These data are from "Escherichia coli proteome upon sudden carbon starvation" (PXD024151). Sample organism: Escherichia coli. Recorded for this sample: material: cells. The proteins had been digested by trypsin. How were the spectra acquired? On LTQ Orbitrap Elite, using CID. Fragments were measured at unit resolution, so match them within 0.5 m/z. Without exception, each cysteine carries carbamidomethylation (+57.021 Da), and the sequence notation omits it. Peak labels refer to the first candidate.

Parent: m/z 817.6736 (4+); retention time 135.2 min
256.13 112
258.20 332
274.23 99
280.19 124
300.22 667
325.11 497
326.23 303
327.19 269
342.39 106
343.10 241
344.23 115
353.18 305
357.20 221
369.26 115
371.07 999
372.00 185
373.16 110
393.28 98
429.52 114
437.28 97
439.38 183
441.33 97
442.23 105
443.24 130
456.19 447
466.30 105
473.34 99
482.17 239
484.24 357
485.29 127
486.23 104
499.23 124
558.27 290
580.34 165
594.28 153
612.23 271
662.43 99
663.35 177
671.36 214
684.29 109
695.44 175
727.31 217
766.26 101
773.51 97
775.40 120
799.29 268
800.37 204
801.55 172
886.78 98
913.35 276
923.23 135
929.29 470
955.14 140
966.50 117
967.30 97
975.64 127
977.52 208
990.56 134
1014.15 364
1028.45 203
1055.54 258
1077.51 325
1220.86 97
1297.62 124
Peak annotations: 766.26 -> y8, 913.35 -> y9, 1028.45 -> y10, 1014.15 -> y30+++, 300.22 -> b3, 371.07 -> b4, 484.24 -> b5, 612.23 -> b6, 727.31 -> b7, 353.18 -> b4-H2O, 466.30 -> b5-H2O, 594.28 -> b6-H2O, 695.44 -> y7 or y20+++, 372.00 -> b4 iso1, 485.29 -> b5 iso1
Likeliest peptide: LDAALQDEVAASEGFLKQPAGKDFAFAGSSVK [0.90]
Modifications: none
Precursor error: +5.9 ppm
Backbone bonds with an ion: 9 of 31
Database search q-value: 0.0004
From protein: Lysine/arginine/ornithine-binding periplasmic protein (argT, P09551)
Protein's organism: Escherichia coli
Order not shown by the fragments: L1-D2, E8-K22, A25-K32